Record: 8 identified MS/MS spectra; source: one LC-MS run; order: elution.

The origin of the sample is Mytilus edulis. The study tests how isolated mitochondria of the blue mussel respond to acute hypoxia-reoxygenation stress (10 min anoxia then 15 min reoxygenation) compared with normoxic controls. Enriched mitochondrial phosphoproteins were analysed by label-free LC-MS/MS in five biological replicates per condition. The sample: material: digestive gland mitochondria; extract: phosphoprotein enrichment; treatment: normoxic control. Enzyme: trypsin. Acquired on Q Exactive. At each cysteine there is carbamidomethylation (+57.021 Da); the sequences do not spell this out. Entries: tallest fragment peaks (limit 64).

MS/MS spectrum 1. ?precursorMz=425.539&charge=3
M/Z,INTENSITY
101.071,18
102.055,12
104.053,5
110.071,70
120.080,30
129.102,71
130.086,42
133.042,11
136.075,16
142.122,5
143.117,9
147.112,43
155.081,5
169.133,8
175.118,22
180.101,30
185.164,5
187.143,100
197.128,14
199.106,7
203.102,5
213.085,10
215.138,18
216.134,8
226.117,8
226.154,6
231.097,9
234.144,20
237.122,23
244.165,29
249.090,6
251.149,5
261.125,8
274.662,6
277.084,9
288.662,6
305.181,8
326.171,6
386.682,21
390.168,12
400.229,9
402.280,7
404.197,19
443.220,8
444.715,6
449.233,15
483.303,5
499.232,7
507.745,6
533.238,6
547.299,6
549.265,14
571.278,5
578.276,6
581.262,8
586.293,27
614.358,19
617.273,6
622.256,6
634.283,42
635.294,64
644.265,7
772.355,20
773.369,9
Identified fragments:
- y_1+, 147.11
- y_2+, 234.14
- y_3+, 305.18
- y_5+, 449.23
- y_6+, 578.28
- y_7+, 635.29
- y_8+, 772.36
- y_8++, 386.68
- y_9++, 443.22
- y_10++, 507.75
- y_11++, 581.26
- b_2+, 261.13
- b_3+, 390.17
- y_1-H2O+, 129.10
- y_1-NH3+, 130.09
- y_2-H2O+, 216.13
- y_10-NH3++, 499.23
- y_11-CH4SO++, 549.27
- b_2-CH4SO+, 197.13
- b_3-CH4SO+, 326.17
- Imm-E, 102.06
- Imm-M, 104.05
- Imm-H, 110.07
Best match: LM[+15.9949]ELHGEGSASK (99%)
Explained intensity: 45% | Bond coverage: 10 of 11 | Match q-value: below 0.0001 | Neutral mass: 1273.595 Da | Residues whose order the peaks leave open: G8-S9

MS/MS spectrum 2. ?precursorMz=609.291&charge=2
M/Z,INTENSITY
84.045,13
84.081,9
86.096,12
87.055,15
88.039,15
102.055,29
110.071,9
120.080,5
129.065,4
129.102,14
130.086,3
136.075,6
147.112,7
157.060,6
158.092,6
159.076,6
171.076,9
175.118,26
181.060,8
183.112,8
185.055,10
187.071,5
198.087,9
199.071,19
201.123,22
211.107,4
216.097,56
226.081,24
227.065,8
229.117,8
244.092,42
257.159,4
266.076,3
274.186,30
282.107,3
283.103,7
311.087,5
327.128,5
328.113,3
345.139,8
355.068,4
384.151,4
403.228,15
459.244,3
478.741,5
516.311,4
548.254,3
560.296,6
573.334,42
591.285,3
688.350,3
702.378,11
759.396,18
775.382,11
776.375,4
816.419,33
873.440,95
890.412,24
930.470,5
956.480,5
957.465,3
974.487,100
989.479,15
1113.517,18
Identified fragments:
- y_1+, 175.12
- y_2+, 274.19
- y_3+, 403.23
- y_4+, 516.31
- y_5+, 573.33
- y_6+, 702.38
- y_7+, 759.40
- y_8+, 816.42
- y_9+, 873.44
- y_10+, 974.49
- b_2+, 244.09
- b_3+, 345.14
- y_1-NH3+, 158.09
- y_2-NH3+, 257.16
- y_10-H2O+, 956.48
- y_10-NH3+, 957.47
- y_10-H2O++, 478.74
- b_2-H2O+, 226.08
- b_2-NH3+, 227.07
- b_3-H2O+, 327.13
- b_3-NH3+, 328.11
- b_4-H2O+, 384.15
- a_1+, 87.06
- a_2+, 216.10
- int. TG, 159.08
- int. GE, 187.07
- int. EV-CO, 201.12
- int. EV-H2O, 211.11
- int. EV, 229.12
- Imm-E-H2O, 84.05
- Imm-L/I, 86.10
- Imm-E, 102.06
Best match: NETGGGEGIEVR (99%)
Explained intensity: 72% | Bond coverage: 10 of 11 | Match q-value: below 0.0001 | Organism: Mytilus edulis | Neutral mass: 1216.567 Da | Residues whose order the peaks leave open: N1-E2

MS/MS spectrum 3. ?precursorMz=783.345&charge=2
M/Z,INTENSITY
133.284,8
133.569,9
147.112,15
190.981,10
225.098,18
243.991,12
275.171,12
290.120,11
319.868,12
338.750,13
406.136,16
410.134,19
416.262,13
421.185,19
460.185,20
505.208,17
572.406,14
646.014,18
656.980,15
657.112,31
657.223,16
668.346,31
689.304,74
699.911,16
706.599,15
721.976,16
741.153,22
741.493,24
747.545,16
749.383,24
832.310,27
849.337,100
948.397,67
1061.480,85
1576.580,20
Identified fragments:
- y_1+, 147.11
- y_4+, 421.19
- y_7+, 689.30
- y_8+, 849.34
- y_9+, 948.40
- y_10+, 1061.48
- b_4+, 406.14
- b_5+, 505.21
- y_8-NH3+, 832.31
Best match: SGM[+15.9949]NVLVCGPNGCGK (99%)
Explained intensity: 49% | Bond coverage: 7 of 14 | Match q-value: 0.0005 | Organism: Mytilus edulis | Neutral mass: 1564.675 Da | Residues whose order the peaks leave open: S1-N4, G9-N11, G12-G14

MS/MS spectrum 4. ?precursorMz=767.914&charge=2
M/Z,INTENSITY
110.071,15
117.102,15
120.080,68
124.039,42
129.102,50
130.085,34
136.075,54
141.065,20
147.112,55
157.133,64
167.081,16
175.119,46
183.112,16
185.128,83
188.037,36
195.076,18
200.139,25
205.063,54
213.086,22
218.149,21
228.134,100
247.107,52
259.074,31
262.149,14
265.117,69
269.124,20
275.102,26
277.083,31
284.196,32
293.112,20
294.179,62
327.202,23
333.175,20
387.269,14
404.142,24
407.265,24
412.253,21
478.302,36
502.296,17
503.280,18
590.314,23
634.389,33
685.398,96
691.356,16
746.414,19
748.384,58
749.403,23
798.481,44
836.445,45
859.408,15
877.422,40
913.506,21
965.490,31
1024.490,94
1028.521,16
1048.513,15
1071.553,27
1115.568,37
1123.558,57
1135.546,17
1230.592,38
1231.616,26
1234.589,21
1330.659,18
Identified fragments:
- y_1+, 147.11
- y_2+, 218.15
- y_3+, 333.18
- y_5+, 503.28
- y_6+, 590.31
- y_7+, 691.36
- y_8+, 748.38
- y_9+, 877.42
- y_10+, 1024.49
- y_11+, 1123.56
- b_2+, 185.13
- b_3+, 284.20
- b_4+, 412.25
- y_1-H2O+, 129.10
- y_1-NH3+, 130.09
- y_2-H2O+, 200.14
- y_9-H2O+, 859.41
- y_12-NH3+, 1234.59
- a_2+, 157.13
- int. VQV, 327.20
- Imm-F, 120.08
Best match: AIVQVFEGTSGIDAK (90%)
Explained intensity: 38% | Bond coverage: 12 of 14 | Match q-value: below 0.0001 | Organism: Mytilus edulis | Neutral mass: 1533.813 Da | Residues whose order the peaks leave open: A1-I2, G11-I12
Apparently also in the isolation window: EYEM[+15.9949]ESDGVALFK/2 at m/z 767.34, with b_2+ 293.11, y_2+ 294.18, y_3+ 407.27, y_4+ 478.30, y_6+ 634.39, y_8+ 836.45, y_9+ 965.49

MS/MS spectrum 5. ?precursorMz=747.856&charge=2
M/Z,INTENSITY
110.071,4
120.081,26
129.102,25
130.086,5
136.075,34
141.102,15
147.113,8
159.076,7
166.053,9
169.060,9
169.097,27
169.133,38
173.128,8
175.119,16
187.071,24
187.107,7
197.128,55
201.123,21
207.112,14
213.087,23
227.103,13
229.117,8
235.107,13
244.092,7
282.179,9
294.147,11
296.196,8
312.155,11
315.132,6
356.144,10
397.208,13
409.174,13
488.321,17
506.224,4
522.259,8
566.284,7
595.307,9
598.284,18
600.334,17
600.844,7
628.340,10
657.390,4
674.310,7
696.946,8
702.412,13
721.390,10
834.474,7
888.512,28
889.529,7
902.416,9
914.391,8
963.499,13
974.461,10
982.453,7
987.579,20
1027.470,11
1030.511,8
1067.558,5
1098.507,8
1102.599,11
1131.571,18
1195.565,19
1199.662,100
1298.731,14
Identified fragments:
- y_1+, 166.05
- y_2+, 294.15
- y_3+, 409.17
- y_4+, 522.26
- y_7+, 914.39
- y_8+, 1027.47
- y_9+, 1098.51
- y_10+, 1195.57
- y_10++, 598.28
- b_2+, 187.07
- b_4+, 397.21
- y_10-CH4SO+, 1131.57
- y_10-CH4SO++, 566.28
- b_2-H2O+, 169.06
- a_2+, 159.08
- int. IPA, 282.18
- int. LDNY, 506.22
- int. PALDNY, 674.31
- Imm-Y, 136.08
Best match: EGIPALDNYLDKM[+15.9949] (90%)
Explained intensity: 25% | Bond coverage: 9 of 12 | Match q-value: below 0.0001 | Organism: Mytilus edulis | Neutral mass: 1493.697 Da | Residues whose order the peaks leave open: E1-G2, D7-Y9
Apparently also in the isolation window: VPVPDVSVVDLTVR/2 at m/z 747.93, with y_1+ 175.12, b_2+ 197.13, b_3+ 296.20, y_4+ 488.32, y_6+ 702.41, y_8+ 888.51, y_9+ 987.58, y_11+ 1199.66, y_12+ 1298.73

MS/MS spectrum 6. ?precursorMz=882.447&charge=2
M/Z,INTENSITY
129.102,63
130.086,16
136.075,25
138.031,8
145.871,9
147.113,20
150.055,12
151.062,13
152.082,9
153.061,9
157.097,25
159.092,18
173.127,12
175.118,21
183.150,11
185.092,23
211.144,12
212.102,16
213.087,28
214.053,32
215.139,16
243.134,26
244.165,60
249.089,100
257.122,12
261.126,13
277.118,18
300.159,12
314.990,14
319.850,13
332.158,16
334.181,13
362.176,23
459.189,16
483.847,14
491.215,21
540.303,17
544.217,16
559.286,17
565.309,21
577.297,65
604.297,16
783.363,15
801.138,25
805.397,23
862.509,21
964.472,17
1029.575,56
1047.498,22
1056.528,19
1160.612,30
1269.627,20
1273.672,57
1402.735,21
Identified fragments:
- y_1+, 147.11
- y_2+, 244.17
- y_5+, 577.30
- y_7+, 805.40
- y_9+, 1047.50
- y_10+, 1160.61
- y_11+, 1273.67
- y_12+, 1402.74
- b_2+, 249.09
- b_3+, 362.18
- b_4+, 491.22
- b_5+, 604.30
- y_1-H2O+, 129.10
- y_1-NH3+, 130.09
- y_5-H2O+, 559.29
- b_2-CH4SO+, 185.09
- b_5-CH4SO+, 540.30
- a_3+, 334.18
- int. LE-CO, 215.14
- int. LE, 243.13
- int. M[+15.9949]L, 261.13
- int. FE, 277.12
Best match: TM[+15.9949]LELLNQLDGFEPK (99%)
Explained intensity: 55% | Bond coverage: 9 of 14 | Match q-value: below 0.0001 | Organism: Mytilus edulis | Neutral mass: 1762.879 Da | Residues whose order the peaks leave open: T1-M2, N7-Q8, L9-D10, G11-E13

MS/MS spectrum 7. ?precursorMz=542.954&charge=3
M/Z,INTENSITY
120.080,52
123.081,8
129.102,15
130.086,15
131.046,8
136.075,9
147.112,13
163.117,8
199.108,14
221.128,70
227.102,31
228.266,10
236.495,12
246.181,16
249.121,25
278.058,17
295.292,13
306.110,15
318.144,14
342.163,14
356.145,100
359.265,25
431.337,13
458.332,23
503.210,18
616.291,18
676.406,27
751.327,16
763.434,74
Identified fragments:
- y_1+, 147.11
- y_2+, 246.18
- y_3+, 359.27
- y_4+, 458.33
- y_6+, 676.41
- y_7+, 763.43
- b_2+, 249.12
- b_6+, 751.33
- y_1-H2O+, 129.10
- y_1-NH3+, 130.09
- a_2+, 221.13
- int. PE-CO, 199.11
- int. PE, 227.10
- int. SSM, 306.11
- int. SMV, 318.14
- int. PEE, 356.15
- int. FPEE, 503.21
- Imm-F, 120.08
Best match: TFFPEEISSMVLVK (99%)
Explained intensity: 81% | Bond coverage: 8 of 13 | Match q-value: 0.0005 | Neutral mass: 1625.840 Da | Residues whose order the peaks leave open: T1-F2, F3-E6, S9-M10

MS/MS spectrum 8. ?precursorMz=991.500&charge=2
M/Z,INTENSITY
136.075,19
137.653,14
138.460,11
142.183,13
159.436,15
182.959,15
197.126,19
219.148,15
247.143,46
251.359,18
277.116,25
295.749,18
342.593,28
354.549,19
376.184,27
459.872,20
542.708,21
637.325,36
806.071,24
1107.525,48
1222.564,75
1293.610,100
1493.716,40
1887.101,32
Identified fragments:
- y_5+, 637.33
- y_9+, 1107.53
- y_10+, 1222.56
- y_11+, 1293.61
- y_13+, 1493.72
- b_2+, 247.14
- b_3+, 376.18
- a_2+, 219.15
- int. FE, 277.12
Best match: VFEISLADLQNDEVSFR (90%)
Explained intensity: 59% | Bond coverage: 7 of 16 | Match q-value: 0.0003 | Neutral mass: 1980.985 Da | Residues whose order the peaks leave open: V1-F2, S5-L6, L9-D12, E13-R17